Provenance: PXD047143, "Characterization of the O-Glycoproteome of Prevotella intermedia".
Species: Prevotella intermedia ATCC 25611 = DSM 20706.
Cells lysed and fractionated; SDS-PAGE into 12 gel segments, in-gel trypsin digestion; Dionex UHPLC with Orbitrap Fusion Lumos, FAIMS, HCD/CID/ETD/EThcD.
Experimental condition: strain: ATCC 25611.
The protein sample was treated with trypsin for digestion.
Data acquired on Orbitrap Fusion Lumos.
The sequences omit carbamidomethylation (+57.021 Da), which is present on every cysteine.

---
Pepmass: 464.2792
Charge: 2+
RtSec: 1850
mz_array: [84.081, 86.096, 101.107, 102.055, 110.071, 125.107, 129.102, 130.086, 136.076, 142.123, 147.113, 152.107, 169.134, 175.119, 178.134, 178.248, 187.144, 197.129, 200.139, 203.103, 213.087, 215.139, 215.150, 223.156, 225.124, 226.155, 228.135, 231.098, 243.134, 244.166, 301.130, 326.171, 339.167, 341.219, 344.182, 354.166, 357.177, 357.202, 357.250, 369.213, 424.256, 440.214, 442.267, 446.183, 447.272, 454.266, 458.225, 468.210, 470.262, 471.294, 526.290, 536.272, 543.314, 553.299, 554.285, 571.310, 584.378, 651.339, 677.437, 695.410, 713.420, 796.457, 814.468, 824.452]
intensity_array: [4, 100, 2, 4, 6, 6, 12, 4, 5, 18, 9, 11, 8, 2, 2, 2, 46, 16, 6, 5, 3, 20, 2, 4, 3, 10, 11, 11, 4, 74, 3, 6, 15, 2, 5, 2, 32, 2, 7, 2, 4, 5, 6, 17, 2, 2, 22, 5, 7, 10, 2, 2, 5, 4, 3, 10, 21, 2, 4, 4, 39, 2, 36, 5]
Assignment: LTEINIPK
Est. probability: 99%
Modified residues: none; Chemical formula: C42H74N10O13; Monoisotopic mass: 926.5437 Da; Cleavages seen: 7 of 7; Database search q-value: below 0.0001
Assigned peaks: 147.113 (y1) | 244.166 (y2) | 357.250 (y3) | 471.294 (y4) | 584.378 (y5) | 713.420 (y6) | 814.468 (y7) | 215.139 (b2) | 344.182 (b3) | 571.310 (b5) | 129.102 (y1-H2O) | 130.086 (y1-NH3) | 226.155 (y2-H2O) | 454.266 (y4-NH3) | 695.410 (y6-H2O) | 796.457 (y7-H2O) | 197.129 (b2-H2O) | 326.171 (b3-H2O) | 553.299 (b5-H2O) | 554.285 (b5-NH3) | 187.144 (a2) | 543.314 (a5) | 200.139 (internal IN-CO) | 203.103 (internal TE-CO) | 213.087 (internal TE-H2O) | 225.124 (internal EI-H2O) | 228.135 (internal IN) | 231.098 (internal TE) | 243.134 (internal EI) | 339.167 (internal EIN-H2O) | 341.219 (internal INI) | 357.177 (internal EIN) | 458.225 (internal TEIN) | 470.262 (internal EINI) | 84.081 (imm. K-NH3) | 86.096 (imm. L/I) | 101.107 (imm. K) | 102.055 (imm. E)